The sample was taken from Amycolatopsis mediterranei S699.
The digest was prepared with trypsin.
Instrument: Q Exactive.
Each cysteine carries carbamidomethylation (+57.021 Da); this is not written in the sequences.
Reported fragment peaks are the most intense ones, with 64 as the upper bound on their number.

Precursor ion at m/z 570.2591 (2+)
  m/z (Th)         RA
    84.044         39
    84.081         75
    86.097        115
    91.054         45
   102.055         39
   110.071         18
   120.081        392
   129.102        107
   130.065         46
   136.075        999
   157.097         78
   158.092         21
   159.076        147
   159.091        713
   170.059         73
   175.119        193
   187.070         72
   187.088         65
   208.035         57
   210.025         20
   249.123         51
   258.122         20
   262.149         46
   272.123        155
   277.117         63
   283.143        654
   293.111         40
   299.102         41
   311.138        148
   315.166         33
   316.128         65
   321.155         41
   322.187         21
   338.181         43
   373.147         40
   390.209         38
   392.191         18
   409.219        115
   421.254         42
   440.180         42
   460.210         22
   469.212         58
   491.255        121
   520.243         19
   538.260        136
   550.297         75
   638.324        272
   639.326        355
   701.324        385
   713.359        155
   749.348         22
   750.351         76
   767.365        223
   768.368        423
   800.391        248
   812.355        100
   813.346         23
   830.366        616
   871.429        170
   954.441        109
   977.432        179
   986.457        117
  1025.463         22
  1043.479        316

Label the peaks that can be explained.
- 175.119: y1
- 262.149: y2
- 390.209: y3
- 491.255: y4
- 638.324: y5
- 767.365: y6
- 187.070: b2
- 373.147: b3
- 158.092: y1-NH3
- 749.348: y6-H2O
- 159.076: a2
- 84.044: immonium E-H2O
- 102.055: immonium E
- 120.081: immonium F
- 159.091: immonium W

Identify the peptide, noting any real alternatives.
DAWEFTQSR (confident)

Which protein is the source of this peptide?
UDP-glucose 4-epimerase (RAM_12280, A0A9R0U7S7), residues 316 to 324.

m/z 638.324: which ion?
The peak at m/z 638.324 belongs to y5, i.e. the last 5 residues (FTQSR), charge 1+.